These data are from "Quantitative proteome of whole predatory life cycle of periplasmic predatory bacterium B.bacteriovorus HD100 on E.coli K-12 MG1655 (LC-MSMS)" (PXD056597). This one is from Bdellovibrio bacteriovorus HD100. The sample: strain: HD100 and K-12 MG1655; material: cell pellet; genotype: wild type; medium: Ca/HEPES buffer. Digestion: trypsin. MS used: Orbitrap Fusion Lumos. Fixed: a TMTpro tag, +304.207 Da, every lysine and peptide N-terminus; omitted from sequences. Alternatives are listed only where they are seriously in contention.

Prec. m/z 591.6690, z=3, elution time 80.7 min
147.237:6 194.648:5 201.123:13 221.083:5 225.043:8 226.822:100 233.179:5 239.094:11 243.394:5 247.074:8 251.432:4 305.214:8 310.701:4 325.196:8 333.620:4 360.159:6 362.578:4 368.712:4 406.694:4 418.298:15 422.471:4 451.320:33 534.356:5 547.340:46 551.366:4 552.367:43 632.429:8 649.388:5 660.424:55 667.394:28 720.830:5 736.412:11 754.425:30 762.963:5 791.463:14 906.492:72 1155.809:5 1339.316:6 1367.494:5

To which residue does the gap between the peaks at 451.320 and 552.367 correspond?
Observed 101.047, residue mass 101.048, matched to threonine (T).

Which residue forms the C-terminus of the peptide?
The residue is lysine (K).

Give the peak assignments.
IS internal = 201.123, MD internal = 247.074, whole tag = 305.214, y3-H2O^2+ = 325.196, LMD internal = 360.159, y4-H2O^2+ = 368.712, b1 = 418.298, y1 = 451.320, y2-H2O = 534.356, b2 = 547.340, y2 = 552.367, a3 = 632.429, y3-H2O = 649.388, b3 = 660.424, y3 = 667.394, y4-H2O = 736.412, y4 = 754.425, b4 = 791.463, b5 = 906.492

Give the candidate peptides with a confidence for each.
LELMDISDTK
Reliability: secure, 99%
Runners-up: none found